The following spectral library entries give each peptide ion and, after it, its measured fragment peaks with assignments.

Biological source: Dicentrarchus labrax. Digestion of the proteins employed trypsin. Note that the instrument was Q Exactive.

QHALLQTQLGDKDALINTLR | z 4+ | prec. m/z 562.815
157.134 7
158.092 5 y1-17
173.129 7
175.119 31 y1
183.113 6
187.144 14
195.076 5
197.128 6
199.181 6
201.124 7
212.103 7 internal-QT-18
217.137 9
220.119 7
221.103 7
226.119 9
227.103 7
230.113 14 internal-QT
235.119 6
242.150 6 internal-LQ
244.129 8 internal-DK
248.114 13 b2-18
249.098 18 b2-17
266.125 10 b2
283.141 7
288.203 12 y2
319.151 9 b3-18
320.136 22 b3-17
337.162 15 b3
350.182 5
379.204 7
387.716 6 b7-18^2
389.250 21 y3
405.224 13
416.177 7 internal-GDKD
432.235 18 b4-18
433.218 31 b4-17
450.246 19 b4
472.277 12
485.283 8 y4-18
486.266 14
487.215 8
503.294 100 y4
522.314 7 y9^2
529.263 6
535.333 5
545.319 11 b5-18
546.301 12 b5-17
600.297 15
608.338 13 y11^2
614.297 12
616.378 63 y5
664.881 17 y12^2
673.376 5 b6-18
674.366 8 b6-17
691.387 10 b6
713.382 10
716.369 6 b13-17^2
729.460 19 y6
800.498 26 y7
864.380 6
868.383 6
903.474 6 b8-17
915.526 29 y8
1215.668 7 y11
Confidence in the match: secure, 99%

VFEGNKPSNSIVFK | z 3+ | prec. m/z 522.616
120.081 100 Imm-F
129.102 45 y1-18
130.086 8 y1-17
136.076 2
147.113 16 y1
169.061 2 internal-EG-18
187.071 1 internal-EG
208.108 2
209.092 4
219.149 53 a2
226.118 21
243.145 4 internal-NK
247.144 13 b2
249.123 10 internal-FE-28
265.129 3
276.171 4 y2-18
277.118 8 internal-FE
281.124 2 internal-PSN-18
282.156 2
283.104 4 internal-EGN-18
283.140 8
294.181 24 y2
299.135 3 internal-PSN
301.114 2 internal-EGN
334.140 1 internal-FEG
368.156 4
386.167 5 internal-PSNS
393.249 9 y3
394.171 7
411.198 2
443.210 2
446.251 2 y8^2
448.183 2 internal-FEGN
471.256 3
481.241 5
499.251 5 internal-PSNSI
506.333 2 y4
510.298 2 y9^2
580.309 2
581.288 2
587.319 2 y11-17^2
593.365 3 y5
595.829 6 y11^2
598.320 7 internal-PSNSIV
651.345 6 y12-18^2
660.351 7 y12^2
707.407 2 y6
733.884 8 y13^2
745.385 2
794.440 5 y7
796.357 2
814.367 4
873.483 3 y8-18
891.493 53 y8
909.441 2
927.453 3
961.436 2
1008.510 1
1009.504 1
1019.588 2 y9
1026.521 3
1074.523 2
1173.588 3 b11
1190.651 2 y11
Confidence in the match: secure, 99%

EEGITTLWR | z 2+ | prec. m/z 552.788
84.045 19 Imm-E-18
84.081 7
86.097 100 Imm-L/I
102.055 14 a1
104.053 3
110.072 4
120.081 16
127.087 12
129.066 4
129.103 7
130.065 3
136.076 5
143.118 40 internal-GI-28
147.113 5
158.092 3 y1-17
159.092 5 Imm-W
167.082 5
168.066 3
171.113 3 internal-GI
175.090 3
175.119 22 y1
177.086 3
185.092 5
185.165 12
187.144 3 internal-IT-28
195.077 8
199.181 3
204.134 4
213.087 11
213.160 4
215.139 4 internal-IT
223.071 3
227.103 6
231.098 26 a2
241.082 28 b2-18
254.150 5 internal-GIT-18
259.093 9 b2
270.108 5
272.161 4 internal-GIT
298.103 11 b3-18
298.176 3
316.114 10 b3
344.171 11 y2-17
361.198 15 y2
365.181 7
383.192 25
401.203 3 internal-EGIT
411.188 4 b4-18
446.250 4
474.282 18 y3
512.236 5 b5-18
575.330 29 y4
632.351 3
635.360 3
636.361 4
640.357 3
658.366 4 y5-18
659.350 2 y5-17
665.398 7
676.377 86 y5
789.460 4 y6
794.439 4
846.483 28 y7
891.491 4
Confidence in the match: secure, 99%

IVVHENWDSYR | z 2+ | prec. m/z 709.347
98.250 7
110.072 97 Imm-H
110.681 7
110.978 6
133.968 6
135.574 6
136.076 8 Imm-Y
144.565 9
153.498 7
166.061 19
170.573 6
171.149 6
173.400 6
175.119 26 y1
185.165 74 a2
196.766 11
209.139 16 internal-VH-28
213.159 61 b2
215.499 5
220.108 10
237.135 30 internal-VH
239.114 7 internal-HE-28
249.097 7 internal-HE-18
261.050 7
267.108 17 internal-HE
279.519 7
283.348 9
315.999 5
327.228 6
366.176 10 internal-VHE
415.246 7
421.292 7 a4
425.214 47 y3
442.715 7
449.286 10 b4
479.265 8
540.241 13 y4
553.736 67 y8^2
603.270 24 y9^2
682.257 8
726.318 14 y5
735.371 8
787.074 11
840.363 70 y6
878.438 7
969.406 100 y7
1106.464 65 y8
1205.533 39 y9
Confidence in the match: secure, 99%